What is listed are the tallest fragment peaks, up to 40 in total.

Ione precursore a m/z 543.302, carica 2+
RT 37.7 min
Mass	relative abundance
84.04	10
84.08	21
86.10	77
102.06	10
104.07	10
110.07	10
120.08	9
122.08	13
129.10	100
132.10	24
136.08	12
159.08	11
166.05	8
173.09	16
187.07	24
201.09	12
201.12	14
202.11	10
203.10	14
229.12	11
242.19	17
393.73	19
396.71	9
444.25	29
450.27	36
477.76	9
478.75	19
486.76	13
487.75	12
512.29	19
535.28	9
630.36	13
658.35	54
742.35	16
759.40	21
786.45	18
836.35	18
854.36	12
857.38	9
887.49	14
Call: GELKDPSRAI (prob. 0.90)
PTMs: none
Bonds covered: 4 of 9
Source protein: Solute carrier family 12 member 9 (SLC12A9, Q9BXP2)
Location: 289-298
Neutral mass: 1084.589 Da
Stretches of unproven order: G1-E2, D5-A9
Ions assigned: {"84.04": "imm(E-H2O)", "84.08": "imm(K-NH3)", "86.10": "imm(L/I)", "102.06": "imm(E)", "132.10": "y1", "159.08": "a2", "187.07": "b2", "393.73": "y7^2+", "450.27": "y8^2+", "477.76": "b9^2+", "658.35": "y6", "786.45": "y7"}

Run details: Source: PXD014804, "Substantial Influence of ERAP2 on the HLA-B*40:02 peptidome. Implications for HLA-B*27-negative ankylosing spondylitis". The sample under study is from Homo sapiens. Experimental condition: strain: HMy2.C1R transfected with HLA-B*40:02; material: B lymphoblastoid cells; extract: HLA class I-bound peptides (W6/32 immunoaffinity, acid elution). The samples were not digested with a protease. The fragmentation method was HCD, and the measurements were made on Q Exactive.